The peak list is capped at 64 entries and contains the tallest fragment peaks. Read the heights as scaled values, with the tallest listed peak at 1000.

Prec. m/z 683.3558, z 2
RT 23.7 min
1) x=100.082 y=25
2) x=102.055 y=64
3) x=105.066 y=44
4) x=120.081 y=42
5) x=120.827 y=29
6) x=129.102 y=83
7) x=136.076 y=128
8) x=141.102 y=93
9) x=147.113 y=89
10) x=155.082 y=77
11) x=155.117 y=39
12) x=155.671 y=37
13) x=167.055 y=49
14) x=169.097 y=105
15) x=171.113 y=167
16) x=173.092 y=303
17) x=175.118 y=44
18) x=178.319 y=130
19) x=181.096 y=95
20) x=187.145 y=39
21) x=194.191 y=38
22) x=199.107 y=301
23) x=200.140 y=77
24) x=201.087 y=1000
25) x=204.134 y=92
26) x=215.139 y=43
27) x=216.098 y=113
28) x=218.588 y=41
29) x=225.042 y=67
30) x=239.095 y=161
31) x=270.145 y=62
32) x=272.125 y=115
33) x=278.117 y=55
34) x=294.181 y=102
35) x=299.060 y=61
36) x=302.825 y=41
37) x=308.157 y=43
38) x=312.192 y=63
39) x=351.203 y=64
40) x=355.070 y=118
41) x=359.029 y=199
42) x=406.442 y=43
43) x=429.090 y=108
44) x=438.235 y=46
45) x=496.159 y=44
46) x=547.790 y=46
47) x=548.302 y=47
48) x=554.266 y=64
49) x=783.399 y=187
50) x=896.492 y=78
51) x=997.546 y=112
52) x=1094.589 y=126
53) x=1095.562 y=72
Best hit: AEAPTITPFSFGK
Probability: 0.99
Modified residues: none
Monoisotopic mass: 1364.6976 Da
Intensity explained: 64%
Measured neutral mass: 1364.697 Da
Order taken from the database: A1-E2, T7-F9
Fragment assignments: 201.087 (b2); 173.092 (a2); 199.107 (int(PT)); 783.399 (y7); 171.113 (int(PT-28)); 1094.589 (y10); 272.125 (b3); 997.546 (y9); 169.097 (int(AP)); 294.181 (int(PTI-18)); 181.096 (int(PT-18)); 141.102 (int(AP-28)); 204.134 (y2); 147.113 (y1); 129.102 (y1-18); 896.492 (y8); 102.055 (imm. E); 351.203 (y3); 312.192 (int(PTI)); 270.145 (int(APT)); 438.235 (y4); 547.790 (y10(2+)); 215.139 (int(TI)); 120.081 (imm. F); 187.145 (int(TI-28))

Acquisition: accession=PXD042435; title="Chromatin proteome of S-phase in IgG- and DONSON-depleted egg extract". The analysed material came from Xenopus laevis. Recorded for this sample: material: egg extract replicating chromatin; fraction: band 04. Digestion of the proteins employed trypsin. The experiment used Orbitrap Fusion Lumos as its mass spectrometer.